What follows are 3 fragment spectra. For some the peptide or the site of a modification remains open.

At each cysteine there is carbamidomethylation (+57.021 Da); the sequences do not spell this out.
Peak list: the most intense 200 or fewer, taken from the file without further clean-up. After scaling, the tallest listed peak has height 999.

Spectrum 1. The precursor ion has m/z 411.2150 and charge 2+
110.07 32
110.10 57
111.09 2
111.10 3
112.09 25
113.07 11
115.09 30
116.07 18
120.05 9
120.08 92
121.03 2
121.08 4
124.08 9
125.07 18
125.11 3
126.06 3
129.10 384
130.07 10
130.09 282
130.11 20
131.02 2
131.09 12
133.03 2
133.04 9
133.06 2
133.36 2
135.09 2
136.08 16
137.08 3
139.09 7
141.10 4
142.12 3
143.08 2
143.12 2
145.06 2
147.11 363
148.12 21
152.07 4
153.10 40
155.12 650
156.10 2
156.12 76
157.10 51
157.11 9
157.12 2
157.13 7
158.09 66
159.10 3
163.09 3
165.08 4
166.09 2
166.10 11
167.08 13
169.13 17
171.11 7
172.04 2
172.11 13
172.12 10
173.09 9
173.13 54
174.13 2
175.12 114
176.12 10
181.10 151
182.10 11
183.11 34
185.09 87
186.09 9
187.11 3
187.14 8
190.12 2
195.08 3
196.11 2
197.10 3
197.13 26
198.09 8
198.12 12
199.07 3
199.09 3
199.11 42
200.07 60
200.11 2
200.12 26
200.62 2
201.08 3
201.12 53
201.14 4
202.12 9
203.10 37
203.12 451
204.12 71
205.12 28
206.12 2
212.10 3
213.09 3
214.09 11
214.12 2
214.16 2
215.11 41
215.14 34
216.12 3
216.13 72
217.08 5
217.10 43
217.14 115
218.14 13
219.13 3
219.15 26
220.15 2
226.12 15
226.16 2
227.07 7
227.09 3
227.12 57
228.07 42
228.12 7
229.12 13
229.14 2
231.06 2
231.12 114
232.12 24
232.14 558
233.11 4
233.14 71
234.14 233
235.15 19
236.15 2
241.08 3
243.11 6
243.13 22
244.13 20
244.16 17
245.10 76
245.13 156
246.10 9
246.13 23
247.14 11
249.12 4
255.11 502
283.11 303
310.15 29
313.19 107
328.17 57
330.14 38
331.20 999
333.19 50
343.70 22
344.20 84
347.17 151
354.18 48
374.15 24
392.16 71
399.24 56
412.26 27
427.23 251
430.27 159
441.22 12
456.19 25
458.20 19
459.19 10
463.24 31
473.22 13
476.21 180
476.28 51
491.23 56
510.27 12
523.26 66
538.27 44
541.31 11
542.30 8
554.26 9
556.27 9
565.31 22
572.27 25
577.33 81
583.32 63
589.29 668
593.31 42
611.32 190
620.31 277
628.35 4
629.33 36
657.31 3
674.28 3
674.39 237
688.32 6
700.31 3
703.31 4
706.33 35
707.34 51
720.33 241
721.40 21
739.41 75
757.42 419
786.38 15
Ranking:
1. M[Oxidation]PFVPSK [good]
Assigned peaks: 331.20 y3 | 129.10 y1-18 | 147.11 y1 | 130.09 y1-17 | 427.23 b4-64 | 674.39 y6 | 234.14 y2 | 611.32 b6-64 | 430.27 y4 | 181.10 b2-64 | 313.19 y3-18 | 120.08 imm F | 344.20 internal PFV | 577.33 y5 | 245.10 b2 | 216.13 y2-18 | 392.16 b3 | 328.17 b3-64 | 491.23 b4 | 217.10 a2 | 463.24 a4 | 412.26 y4-18 | 374.15 b3-18 | 148.12 y1 M+1 | 130.11 y1-18 M+1 | 235.15 y2 M+1 | 473.22 b4-18 | 131.09 y1-17 M+1 | 182.10 b2-64 M+1 | 120.05 a1 | 246.10 b2 M+1 | 121.08 imm F M+1 | 227.09 b2-18 | 657.31 b6-18 | 236.15 y2 M+2

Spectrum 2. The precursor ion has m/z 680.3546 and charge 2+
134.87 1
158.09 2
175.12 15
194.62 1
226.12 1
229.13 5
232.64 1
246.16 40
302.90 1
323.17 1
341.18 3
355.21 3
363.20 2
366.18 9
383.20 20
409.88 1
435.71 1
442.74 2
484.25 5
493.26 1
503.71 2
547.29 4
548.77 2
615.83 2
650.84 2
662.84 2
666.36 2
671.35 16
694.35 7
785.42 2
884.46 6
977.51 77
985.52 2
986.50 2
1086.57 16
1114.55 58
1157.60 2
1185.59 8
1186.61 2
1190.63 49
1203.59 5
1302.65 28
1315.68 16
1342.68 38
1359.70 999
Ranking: unknown

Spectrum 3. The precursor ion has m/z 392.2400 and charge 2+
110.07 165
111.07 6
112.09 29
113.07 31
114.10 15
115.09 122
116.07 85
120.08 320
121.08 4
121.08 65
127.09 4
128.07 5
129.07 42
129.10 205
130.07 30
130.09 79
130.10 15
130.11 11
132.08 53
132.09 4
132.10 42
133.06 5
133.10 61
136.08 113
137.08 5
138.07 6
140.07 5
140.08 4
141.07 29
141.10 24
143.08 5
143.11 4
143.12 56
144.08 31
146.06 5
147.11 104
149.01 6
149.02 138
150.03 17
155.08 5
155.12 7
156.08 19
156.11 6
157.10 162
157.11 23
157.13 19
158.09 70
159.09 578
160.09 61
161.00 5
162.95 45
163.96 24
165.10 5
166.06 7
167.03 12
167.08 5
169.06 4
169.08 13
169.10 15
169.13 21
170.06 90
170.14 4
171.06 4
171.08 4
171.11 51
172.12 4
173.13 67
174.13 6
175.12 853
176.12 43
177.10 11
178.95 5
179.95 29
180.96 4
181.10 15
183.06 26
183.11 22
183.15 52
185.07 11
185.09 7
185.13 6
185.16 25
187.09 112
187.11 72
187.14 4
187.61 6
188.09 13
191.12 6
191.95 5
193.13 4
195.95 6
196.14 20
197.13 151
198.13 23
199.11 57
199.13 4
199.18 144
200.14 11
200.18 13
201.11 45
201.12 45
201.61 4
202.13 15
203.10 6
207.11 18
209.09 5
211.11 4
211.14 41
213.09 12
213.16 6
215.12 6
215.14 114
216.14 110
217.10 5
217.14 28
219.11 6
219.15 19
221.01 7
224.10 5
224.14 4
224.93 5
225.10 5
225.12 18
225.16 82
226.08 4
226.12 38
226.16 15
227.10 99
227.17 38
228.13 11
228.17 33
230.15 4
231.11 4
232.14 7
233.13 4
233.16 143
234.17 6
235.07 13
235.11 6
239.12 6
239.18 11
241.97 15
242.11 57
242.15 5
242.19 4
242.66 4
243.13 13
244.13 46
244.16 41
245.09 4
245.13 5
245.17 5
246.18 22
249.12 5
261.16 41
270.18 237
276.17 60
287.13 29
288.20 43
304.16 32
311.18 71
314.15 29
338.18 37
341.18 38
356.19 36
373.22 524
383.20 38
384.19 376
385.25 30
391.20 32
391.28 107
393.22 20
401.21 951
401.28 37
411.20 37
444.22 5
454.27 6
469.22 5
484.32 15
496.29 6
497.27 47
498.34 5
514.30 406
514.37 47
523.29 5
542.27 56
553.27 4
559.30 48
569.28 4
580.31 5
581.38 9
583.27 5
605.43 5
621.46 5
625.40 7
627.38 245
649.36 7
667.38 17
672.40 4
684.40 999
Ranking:
1. VGLLPER [good]
Assigned peaks: 684.40 y6 | 401.21 y3 | 175.12 y1 | 514.30 y4 | 384.19 y3-17 | 627.38 y5 | 270.18 b3 | 129.10 a2 | 157.10 b2 | 199.18 internal LL-28 | 227.10 internal PE | 158.09 y1-17 | 199.11 internal PE-28 | 143.12 internal GL-28 | 183.15 internal LP-28 | 171.11 internal GL | 497.27 y4-17 | 176.12 y1 M+1 | 211.14 internal LP | 383.20 y3-18 | 227.17 internal LL | 304.16 y2 | 287.13 y2-17 | 112.09 imm R-17 | 157.11 y1-18 | 667.38 y6-17 | 200.18 internal LL-28 M+1 | 496.29 y4-18 | 209.09 internal PE-18 | 172.12 internal GL M+1 | 242.19 a3

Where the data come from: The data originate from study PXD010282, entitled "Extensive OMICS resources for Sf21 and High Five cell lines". The study's record names Spodoptera frugiperda and Trichoplusia ni. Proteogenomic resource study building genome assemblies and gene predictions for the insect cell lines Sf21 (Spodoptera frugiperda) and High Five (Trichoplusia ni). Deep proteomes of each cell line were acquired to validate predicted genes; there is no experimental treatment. The digesting enzyme was trypsin. Note that fragments of known charge are reported as if singly charged.